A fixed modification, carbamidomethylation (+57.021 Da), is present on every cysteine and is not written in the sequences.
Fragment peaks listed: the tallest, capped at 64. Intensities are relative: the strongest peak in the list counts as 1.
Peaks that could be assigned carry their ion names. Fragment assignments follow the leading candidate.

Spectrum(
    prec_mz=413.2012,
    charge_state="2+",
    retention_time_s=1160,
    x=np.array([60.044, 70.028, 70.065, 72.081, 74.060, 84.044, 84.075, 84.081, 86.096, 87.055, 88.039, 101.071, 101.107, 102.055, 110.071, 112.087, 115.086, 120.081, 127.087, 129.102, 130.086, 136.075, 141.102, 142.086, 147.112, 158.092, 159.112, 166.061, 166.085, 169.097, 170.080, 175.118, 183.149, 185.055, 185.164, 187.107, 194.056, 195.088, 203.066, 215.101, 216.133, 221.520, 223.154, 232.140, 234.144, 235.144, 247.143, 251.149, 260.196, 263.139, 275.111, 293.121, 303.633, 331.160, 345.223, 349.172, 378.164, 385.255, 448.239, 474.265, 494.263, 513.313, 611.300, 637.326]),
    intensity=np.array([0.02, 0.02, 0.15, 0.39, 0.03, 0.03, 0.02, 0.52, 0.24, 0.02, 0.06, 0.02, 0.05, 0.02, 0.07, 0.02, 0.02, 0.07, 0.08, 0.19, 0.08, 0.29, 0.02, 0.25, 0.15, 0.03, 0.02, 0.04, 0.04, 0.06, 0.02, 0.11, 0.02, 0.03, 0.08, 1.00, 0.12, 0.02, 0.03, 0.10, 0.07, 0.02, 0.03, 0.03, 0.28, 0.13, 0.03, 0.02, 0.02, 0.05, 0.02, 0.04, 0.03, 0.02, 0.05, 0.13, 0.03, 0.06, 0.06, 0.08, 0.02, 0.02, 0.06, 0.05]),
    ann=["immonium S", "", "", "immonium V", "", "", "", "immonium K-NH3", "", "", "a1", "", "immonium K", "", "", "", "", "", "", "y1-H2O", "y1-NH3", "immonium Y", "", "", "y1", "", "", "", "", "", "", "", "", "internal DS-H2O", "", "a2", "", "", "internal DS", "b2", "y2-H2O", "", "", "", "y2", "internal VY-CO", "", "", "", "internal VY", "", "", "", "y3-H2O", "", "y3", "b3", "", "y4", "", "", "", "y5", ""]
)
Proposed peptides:
1. DVYVDSK (prob. 0.99)
Molecular formula: C36H56N8O14
Mass error: -4.5 ppm
Bond coverage: 5 of 6
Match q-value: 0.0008
Protein match: NADH dehydrogenase [ubiquinone] 1 alpha subcomplex assembly factor 4 (NDUFAF4, Q9P032)
Protein's organism: Homo sapiens
Order not fixed by the main ion series: D1-V2

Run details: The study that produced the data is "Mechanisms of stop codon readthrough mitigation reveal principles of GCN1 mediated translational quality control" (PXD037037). Organisms in this study: Caenorhabditis elegans and Homo sapiens. Proteins were subjected to digestion with trypsin. Note that the data were acquired on Q Exactive HF with HCD fragmentation.